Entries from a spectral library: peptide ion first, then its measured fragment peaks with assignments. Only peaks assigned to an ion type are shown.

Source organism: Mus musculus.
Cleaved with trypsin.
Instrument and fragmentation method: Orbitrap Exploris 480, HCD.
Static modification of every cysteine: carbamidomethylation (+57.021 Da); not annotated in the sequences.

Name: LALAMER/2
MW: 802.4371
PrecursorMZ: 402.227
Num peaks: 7
157.134 62 a2
175.119 63 y1
185.129 45 b2
435.203 22 y3
506.239 61 y4
619.324 100 y5
690.365 63 y6
Reliability: 95%

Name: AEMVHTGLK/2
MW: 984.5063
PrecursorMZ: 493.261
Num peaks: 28
110.071 16 imm. H
129.102 24 y1-H2O
130.086 17 y1-NH3
147.113 27 y1
173.092 83 a2
201.087 84 b2
239.112 5 internal HT
278.166 6 y5++
317.218 10 y3
327.702 5 y6++
332.128 19 b3
368.176 6 internal MVH
393.221 31 y7++
409.222 5 internal HTGL
418.267 26 y4
448.737 29 y8-H2O++
457.742 14 y8++
484.255 7 precursor-H2O++
537.313 10 y5-H2O
555.325 60 y5
568.254 5 b5
654.393 53 y6
669.297 8 b6
726.322 6 b7
785.434 100 y7
839.407 7 b8
896.469 5 y8-H2O
914.478 11 y8
Reliability: 99%